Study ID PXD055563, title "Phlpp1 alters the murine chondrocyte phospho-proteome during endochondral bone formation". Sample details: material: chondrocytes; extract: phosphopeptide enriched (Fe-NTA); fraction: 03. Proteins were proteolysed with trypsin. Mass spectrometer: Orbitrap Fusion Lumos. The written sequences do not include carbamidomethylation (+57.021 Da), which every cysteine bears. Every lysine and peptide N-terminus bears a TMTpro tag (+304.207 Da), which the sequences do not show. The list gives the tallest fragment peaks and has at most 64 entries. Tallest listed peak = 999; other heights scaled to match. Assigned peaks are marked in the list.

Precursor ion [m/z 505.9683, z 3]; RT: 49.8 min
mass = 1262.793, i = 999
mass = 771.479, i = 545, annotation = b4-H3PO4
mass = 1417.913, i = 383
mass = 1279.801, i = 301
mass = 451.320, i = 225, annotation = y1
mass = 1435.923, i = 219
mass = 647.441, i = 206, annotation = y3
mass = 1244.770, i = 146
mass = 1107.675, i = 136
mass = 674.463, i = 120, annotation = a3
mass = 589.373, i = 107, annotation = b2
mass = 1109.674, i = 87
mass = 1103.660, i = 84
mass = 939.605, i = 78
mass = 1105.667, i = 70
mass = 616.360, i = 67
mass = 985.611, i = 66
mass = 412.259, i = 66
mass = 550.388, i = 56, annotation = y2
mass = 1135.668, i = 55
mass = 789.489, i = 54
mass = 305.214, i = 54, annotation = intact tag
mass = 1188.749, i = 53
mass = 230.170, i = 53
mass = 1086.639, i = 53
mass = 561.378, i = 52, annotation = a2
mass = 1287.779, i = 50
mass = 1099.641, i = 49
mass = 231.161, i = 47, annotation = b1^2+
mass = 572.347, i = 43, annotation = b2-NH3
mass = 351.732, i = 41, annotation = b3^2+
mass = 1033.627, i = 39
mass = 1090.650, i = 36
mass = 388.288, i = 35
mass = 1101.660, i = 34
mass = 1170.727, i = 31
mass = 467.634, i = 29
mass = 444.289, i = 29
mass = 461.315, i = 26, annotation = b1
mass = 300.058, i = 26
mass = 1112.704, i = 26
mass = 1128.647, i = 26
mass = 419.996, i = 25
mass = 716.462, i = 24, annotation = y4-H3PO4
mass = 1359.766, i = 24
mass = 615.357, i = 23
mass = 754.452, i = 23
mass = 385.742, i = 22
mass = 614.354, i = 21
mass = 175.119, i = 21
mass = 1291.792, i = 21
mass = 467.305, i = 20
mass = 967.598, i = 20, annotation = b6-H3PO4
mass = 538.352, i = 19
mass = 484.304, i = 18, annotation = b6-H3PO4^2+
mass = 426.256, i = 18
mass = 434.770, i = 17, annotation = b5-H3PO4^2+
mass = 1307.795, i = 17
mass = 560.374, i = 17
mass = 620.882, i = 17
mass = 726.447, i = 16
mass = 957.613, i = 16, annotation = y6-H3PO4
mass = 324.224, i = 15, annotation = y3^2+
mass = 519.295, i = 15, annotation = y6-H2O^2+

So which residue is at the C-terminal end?
K = lysine.

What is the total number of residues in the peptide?
Its length is 7 residues.

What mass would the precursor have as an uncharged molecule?
Neutral mass = 3 × (m/z − 1.00728) = 1514.883 Da.

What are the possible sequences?
RQIS(ph)PVK
Confidence: 0.99